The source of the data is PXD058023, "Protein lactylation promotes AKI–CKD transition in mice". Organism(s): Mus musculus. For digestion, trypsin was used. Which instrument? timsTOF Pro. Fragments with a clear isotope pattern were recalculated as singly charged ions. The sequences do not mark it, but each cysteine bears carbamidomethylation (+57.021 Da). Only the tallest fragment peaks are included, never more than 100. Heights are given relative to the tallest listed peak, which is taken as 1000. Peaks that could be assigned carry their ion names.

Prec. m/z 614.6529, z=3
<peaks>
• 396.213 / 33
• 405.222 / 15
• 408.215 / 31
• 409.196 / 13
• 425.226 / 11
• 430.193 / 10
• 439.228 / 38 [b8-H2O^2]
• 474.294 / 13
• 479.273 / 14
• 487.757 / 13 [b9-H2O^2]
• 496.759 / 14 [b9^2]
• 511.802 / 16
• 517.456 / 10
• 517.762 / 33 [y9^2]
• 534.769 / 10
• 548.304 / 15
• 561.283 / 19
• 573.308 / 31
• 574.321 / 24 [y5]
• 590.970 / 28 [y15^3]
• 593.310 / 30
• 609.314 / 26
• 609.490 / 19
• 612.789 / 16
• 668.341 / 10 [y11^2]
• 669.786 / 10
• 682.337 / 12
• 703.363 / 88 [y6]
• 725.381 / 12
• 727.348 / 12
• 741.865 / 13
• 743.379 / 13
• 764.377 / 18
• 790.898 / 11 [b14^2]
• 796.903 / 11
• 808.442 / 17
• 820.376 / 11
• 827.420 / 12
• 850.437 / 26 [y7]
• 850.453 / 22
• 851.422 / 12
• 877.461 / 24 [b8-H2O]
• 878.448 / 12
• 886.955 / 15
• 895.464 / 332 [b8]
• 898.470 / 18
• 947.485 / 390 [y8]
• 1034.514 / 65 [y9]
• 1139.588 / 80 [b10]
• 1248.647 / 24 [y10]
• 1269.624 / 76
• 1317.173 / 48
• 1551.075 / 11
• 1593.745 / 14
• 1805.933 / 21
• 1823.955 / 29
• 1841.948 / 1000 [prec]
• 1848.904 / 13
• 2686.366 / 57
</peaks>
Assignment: AGQHISK[hydroxyisobutyryl]SPFEVNVDK, very likely
Elemental formula: C81H128N22O27
Calculated monoisotopic mass: 1840.9319 Da
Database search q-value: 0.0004
Source protein: Filamin-B (Flnb, Q80X90)
Residues: 334-349
Organism: Mus musculus
Neutral mass: 1840.937 Da